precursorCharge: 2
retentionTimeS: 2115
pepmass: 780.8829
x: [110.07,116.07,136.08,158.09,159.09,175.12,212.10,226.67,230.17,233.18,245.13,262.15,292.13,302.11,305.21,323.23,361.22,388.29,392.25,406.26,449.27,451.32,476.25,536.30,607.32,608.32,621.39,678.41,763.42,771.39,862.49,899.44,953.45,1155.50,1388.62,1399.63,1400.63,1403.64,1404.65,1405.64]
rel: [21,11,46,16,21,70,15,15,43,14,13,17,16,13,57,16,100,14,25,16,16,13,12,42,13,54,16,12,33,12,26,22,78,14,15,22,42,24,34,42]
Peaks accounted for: y(1) +R (175.12), y(2) +S (262.15), y(3) +V (361.22), y(4) +D (476.25), y(7) +YQW (953.45), y(9) +SD (1155.50), b(1) +[TMTpro]-T (406.26), b(3) +SD (608.32), b(4) +Y (771.39), b(5) +Q (899.44), y(1)-17 (158.09), y(2)-17 (245.13), internal YQ (292.13), internal WD (302.11), Imm-Y (136.08), Imm-W (159.09), intact tag (305.21)
Rank 1: [TMTpro]-TSDYQWDVSR
Posterior probability: 99%
Not ruled out: none in contention
Chemical formula: C62[13C]7H102N16[15N]2O23
Precursor mass error: -1.8 ppm
Bond coverage: 8 of 9
Protein match: Protein LYRIC (MTDH, Q86UE4)
Order not fixed by the main ion series: S2-D3

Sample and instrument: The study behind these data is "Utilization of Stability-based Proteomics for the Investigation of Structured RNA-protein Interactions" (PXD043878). Source organism: Homo sapiens. Proteins were digested with trypsin. The spectra come from Orbitrap Exploris 480, and fragmentation was by HCD.